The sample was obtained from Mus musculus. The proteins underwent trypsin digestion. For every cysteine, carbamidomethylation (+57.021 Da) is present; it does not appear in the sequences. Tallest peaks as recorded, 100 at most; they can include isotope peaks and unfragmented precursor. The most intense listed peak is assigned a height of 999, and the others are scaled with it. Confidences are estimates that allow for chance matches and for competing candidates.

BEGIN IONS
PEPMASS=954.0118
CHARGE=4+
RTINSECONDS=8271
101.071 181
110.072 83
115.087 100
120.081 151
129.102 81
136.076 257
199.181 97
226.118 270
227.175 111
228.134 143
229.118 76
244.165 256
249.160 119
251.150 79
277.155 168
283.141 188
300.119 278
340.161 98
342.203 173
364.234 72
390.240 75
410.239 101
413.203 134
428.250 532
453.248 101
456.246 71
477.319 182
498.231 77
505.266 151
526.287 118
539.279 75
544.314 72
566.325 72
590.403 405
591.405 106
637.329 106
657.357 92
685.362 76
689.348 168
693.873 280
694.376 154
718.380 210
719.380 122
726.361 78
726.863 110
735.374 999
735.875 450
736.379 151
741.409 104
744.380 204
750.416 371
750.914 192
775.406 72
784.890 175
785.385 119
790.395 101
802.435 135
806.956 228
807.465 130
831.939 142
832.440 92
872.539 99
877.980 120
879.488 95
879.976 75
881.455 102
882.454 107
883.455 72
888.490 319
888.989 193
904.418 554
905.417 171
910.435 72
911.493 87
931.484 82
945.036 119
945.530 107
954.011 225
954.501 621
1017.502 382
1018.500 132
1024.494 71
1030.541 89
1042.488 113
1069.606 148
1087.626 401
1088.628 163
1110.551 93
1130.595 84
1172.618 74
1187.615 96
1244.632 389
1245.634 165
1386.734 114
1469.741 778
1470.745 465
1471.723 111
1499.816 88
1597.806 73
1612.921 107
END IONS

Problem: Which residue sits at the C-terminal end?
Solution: It is lysine (K).

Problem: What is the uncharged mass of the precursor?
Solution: 3812.018 Da, obtained as 4 × (m/z − 1.00728).

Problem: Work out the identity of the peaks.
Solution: 735.374 -> y14²⁺, 1469.741 -> y14, 904.418 -> y8, 428.250 -> y4, 1470.745 -> y14 iso1, 735.875 -> y14²⁺ iso1, 590.403 -> b5, 1087.626 -> b10, 1244.632 -> y12, 1017.502 -> y9, 750.416 -> b14²⁺, 888.490 -> b16²⁺, 693.873 -> b13²⁺, 300.119 -> internal PSD, 226.118 -> internal QP, 136.076 -> Y immonium, 244.165 -> y2, 806.956 -> b15²⁺, 954.011 -> precursor⁴⁺, 744.380 -> y7, 888.989 -> b16²⁺ iso1, 750.914 -> b14²⁺ iso1, 283.141 -> internal PGQ, 477.319 -> b4, 101.071 -> Q immonium, 342.203 -> internal DLL, 905.417 -> y8 iso1, 277.155 -> internal LY, 689.348 -> internal PSDLLY, 1245.634 -> y12 iso1, 1088.628 -> b10 iso1, 694.376 -> b13²⁺ iso1, 505.266 -> internal DLLY, 736.379 -> y14²⁺ iso2, 1069.606 -> b10-H2O, 228.134 -> internal VQ, 413.203 -> internal PSDL, 1018.500 -> y9 iso1, 807.465 -> b15²⁺ iso1, 945.036 -> b17²⁺, 249.160 -> internal LY-CO, 526.287 -> internal PSDLL, 1386.734 -> b13, 227.175 -> b2, 726.863 -> y14-NH3²⁺, 945.530 -> b17²⁺ iso1, 1612.921 -> b15, 591.405 -> b5 iso1, 741.409 -> b14-H2O²⁺, 453.248 -> internal VQPQ, 410.239 -> y4-H2O, 790.395 -> y15-H2O²⁺, 872.539 -> b8, 340.161 -> internal PQGG, 199.181 -> a2, 1187.615 -> y11, 879.488 -> b16-H2O²⁺, 657.357 -> y6, 1499.816 -> b14, 1130.595 -> y10, 110.072 -> H immonium, 129.102 -> y1-H2O, 251.150 -> internal IH, 726.361 -> y14-H2O²⁺, 498.231 -> internal PGQSQ, 229.118 -> internal DL, 685.362 -> b13-NH3²⁺, 879.976 -> b16-NH3²⁺, 390.240 -> internal LLY, 539.279 -> y5-NH3, 1597.806 -> y15, 544.314 -> b10²⁺, 364.234 -> internal LIH, 456.246 -> internal LDVQ

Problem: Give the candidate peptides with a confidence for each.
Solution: LLIHIPGQSQPSDLLYILDVQPQGGLLCSTQPSPK
Estimated probability: 0.99
Alternative assignments: nothing close